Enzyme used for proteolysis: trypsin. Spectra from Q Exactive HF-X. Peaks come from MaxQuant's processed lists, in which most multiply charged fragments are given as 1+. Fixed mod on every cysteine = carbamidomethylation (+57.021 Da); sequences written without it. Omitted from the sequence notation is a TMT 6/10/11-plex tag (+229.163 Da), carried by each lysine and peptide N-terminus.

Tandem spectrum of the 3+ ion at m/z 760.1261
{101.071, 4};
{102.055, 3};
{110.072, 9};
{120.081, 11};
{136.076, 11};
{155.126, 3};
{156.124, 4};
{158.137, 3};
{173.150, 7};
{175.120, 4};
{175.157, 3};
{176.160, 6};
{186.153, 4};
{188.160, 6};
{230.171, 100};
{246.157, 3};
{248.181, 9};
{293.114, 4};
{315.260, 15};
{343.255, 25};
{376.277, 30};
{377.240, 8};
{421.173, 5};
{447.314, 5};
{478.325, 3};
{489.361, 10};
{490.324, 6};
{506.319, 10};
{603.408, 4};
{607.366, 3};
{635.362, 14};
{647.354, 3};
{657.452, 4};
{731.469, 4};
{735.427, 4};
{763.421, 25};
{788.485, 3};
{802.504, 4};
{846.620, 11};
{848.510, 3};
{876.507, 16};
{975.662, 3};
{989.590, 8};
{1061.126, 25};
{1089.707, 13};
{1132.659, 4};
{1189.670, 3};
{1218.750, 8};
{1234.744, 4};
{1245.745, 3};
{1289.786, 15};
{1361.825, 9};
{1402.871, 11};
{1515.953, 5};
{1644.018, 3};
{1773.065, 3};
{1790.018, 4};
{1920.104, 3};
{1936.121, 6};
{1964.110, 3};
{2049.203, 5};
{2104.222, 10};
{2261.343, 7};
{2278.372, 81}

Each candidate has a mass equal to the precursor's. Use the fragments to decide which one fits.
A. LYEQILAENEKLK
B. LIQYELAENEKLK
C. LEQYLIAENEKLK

Which one? A, LYEQILAENEKLK. Matched b and y ions by option: 20 for A, 14 for B and 16 for C.

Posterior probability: 0.99
Peak assignments:
- immonium Q, 101.071
- immonium E, 102.055
- immonium Y, 136.076
- intact tag, 230.171
- a(1), 315.260
- b(1), 343.255
- y(1), 376.277
- int. YEQ, 421.173
- a(2), 478.325
- y(2), 489.361
- b(2), 506.319
- a(3), 607.366
- b(3), 635.362
- a(4), 735.427
- b(4), 763.421
- y(3), 846.620
- a(5), 848.510
- b(5), 876.507
- y(4), 975.662
- b(6), 989.590
- y(5), 1089.707
- b(8), 1189.670
- y(6), 1218.750
- y(7), 1289.786
- y(8), 1402.871
- y(9), 1515.953
- y(10), 1644.018
- y(11), 1773.065
- b(11), 1790.018
- y(12), 1936.121
- p, 2278.372